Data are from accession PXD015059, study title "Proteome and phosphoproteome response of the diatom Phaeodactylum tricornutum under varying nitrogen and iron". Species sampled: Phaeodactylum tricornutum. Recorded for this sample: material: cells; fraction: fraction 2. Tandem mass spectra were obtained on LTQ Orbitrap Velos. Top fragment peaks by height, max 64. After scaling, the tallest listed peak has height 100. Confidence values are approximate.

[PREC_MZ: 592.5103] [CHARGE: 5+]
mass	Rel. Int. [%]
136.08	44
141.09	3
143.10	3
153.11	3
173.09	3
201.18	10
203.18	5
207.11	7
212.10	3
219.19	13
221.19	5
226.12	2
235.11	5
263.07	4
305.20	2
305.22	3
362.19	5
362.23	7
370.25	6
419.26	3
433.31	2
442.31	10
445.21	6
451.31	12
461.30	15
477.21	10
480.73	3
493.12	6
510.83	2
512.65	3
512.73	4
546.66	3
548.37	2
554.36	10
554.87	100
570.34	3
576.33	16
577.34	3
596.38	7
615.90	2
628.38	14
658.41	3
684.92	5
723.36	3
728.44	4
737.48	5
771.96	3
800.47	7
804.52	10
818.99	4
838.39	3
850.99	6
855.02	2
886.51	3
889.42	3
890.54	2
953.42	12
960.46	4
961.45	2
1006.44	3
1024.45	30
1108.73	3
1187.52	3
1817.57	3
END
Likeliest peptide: [iTRAQ8plex]-GVDM[Oxidation]DDAYATGSSLM[Oxidation]PQK[iTRAQ8plex]K[iTRAQ8plex] (0.99)
Modifications: an iTRAQ 8-plex tag on the N-terminus, oxidation on M4, oxidation on M15, an iTRAQ 8-plex tag on K18 and an iTRAQ 8-plex tag on K19; Matched intensity: 76%; Bonds covered: 17 of 18; Neutral mass: 2957.515 Da; Residues whose order the peaks leave open: P16-Q17
Peak assignments:
- imm Y, 136.08
- int AT, 173.09
- int AY-CO, 207.11
- int PQ, 226.12
- int AY, 235.11
- int DM[Oxidation], 263.07
- intact tag, 305.22
- b1, 362.23
- y4^3+, 370.25
- y5^3+, 419.26
- a2, 433.31
- y2^2+, 442.31
- int SLM[Oxidation]P, 445.21
- y1, 451.31
- b2, 461.30
- int DM[Oxidation]DD, 493.12
- y4^2+, 554.87
- b3, 576.33
- b3 13C, 577.34
- y5-CH4SO^2+, 596.38
- y5^2+, 628.38
- int PQK[iTRAQ8plex], 658.41
- y6^2+, 684.92
- b4, 723.36
- y7^2+, 728.44
- y8^2+, 771.96
- y9^2+, 800.47
- y10-CH4SO^2+, 818.99
- b5, 838.39
- y10^2+, 850.99
- y11^2+, 886.51
- b6-CH4SO, 889.42
- b6, 953.42
- b7-CH4SO, 960.46
- b7-CH4SO 13C, 961.45
- b7-H2O, 1006.44
- b7, 1024.45
- y4, 1108.73
- b8, 1187.52